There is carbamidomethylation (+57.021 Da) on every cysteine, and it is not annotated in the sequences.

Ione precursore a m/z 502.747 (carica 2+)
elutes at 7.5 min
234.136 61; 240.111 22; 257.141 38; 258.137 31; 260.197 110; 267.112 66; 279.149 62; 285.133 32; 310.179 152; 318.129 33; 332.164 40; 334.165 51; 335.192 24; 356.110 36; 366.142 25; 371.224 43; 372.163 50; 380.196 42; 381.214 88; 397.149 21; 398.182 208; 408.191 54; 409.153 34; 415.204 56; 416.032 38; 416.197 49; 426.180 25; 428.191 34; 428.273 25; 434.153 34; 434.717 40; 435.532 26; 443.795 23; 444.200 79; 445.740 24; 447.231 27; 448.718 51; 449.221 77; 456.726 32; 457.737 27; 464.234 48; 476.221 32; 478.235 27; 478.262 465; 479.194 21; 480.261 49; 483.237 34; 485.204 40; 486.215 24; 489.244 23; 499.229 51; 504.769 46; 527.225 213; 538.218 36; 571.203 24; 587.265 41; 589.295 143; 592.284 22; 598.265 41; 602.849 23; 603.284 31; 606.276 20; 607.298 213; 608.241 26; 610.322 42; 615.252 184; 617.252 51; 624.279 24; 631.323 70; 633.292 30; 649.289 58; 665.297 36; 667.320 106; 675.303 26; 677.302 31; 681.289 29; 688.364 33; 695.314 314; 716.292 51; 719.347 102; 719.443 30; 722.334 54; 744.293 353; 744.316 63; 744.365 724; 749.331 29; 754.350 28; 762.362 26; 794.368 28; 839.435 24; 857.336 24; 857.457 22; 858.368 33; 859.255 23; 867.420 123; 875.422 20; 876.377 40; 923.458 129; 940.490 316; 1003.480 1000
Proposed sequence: M[+15.9949]IHEPAYK (99%)
Modifications: oxidation on M1; Formula: C45H69N11O13S; Calculated mass: 1003.4797 Da; Matched intensity: 36%; Bond coverage: 7 of 7; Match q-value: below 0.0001; Protein: Fatty aldehyde dehydrogenase HFD1 (HFD1, Q04458); Protein positions: 313-320; Organism: Saccharomyces cerevisiae; Order taken from the database: none
Peak identities: 310.179 -> y2; 381.214 -> y3; 398.182 -> b3; 478.262 -> y4; 499.229 -> a4; 527.225 -> b4; 589.295 -> y5-H2O; 606.276 -> b5-H2O; 607.298 -> y5; 624.279 -> b5; 667.320 -> a6; 677.302 -> b6-H2O; 695.314 -> b6; 744.365 -> y6; 839.435 -> y7-H2O; 857.457 -> y7; 858.368 -> b7

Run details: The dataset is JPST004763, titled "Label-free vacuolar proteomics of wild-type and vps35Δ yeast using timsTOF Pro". The sample derives from Saccharomyces cerevisiae. Sample conditions: strain: BY4741; material: isolated vacuoles; genotype: wild type; time: stationary phase. Peptides were produced with trypsin as the protease. The data come from timsTOF Pro.